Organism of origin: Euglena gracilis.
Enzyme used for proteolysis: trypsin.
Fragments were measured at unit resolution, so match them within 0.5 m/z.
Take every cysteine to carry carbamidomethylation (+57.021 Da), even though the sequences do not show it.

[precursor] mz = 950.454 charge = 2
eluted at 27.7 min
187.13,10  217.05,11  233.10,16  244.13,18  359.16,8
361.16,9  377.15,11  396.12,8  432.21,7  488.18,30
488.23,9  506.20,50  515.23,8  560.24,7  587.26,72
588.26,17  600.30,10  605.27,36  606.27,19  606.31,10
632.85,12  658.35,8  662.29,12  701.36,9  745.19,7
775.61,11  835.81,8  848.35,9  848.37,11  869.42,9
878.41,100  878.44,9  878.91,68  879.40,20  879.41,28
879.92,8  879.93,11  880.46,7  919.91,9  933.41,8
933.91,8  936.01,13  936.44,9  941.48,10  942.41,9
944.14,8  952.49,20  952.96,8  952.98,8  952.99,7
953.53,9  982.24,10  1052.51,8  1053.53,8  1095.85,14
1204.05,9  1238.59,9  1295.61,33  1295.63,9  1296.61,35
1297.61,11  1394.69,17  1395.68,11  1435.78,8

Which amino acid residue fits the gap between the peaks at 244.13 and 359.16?
With a residue mass of 115.03, aspartate (D) matches the gap of 115.03.

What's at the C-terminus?
K, lysine.

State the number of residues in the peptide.
Number of residues: 18.

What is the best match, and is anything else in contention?
GSPYTVGGEYSTTLQDPK, very high, 99%

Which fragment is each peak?
244.13 -> y(2), 359.16 -> y(3), 600.30 -> y(5), 701.36 -> y(6), 1052.51 -> y(9), 1238.59 -> y(11), 1295.61 -> y(12), 1394.69 -> y(13), 878.41 -> y(16)++, 506.20 -> b(5), 605.27 -> b(6), 662.29 -> b(7), 848.37 -> b(9), 869.42 -> y(16)-H2O++, 488.18 -> b(5)-H2O, 587.26 -> b(6)-H2O, 377.15 -> a(4), 941.48 -> parent-H2O++, 588.26 -> b(6)-H2O iso1, 606.27 -> b(6) iso1, 1395.68 -> y(13) iso1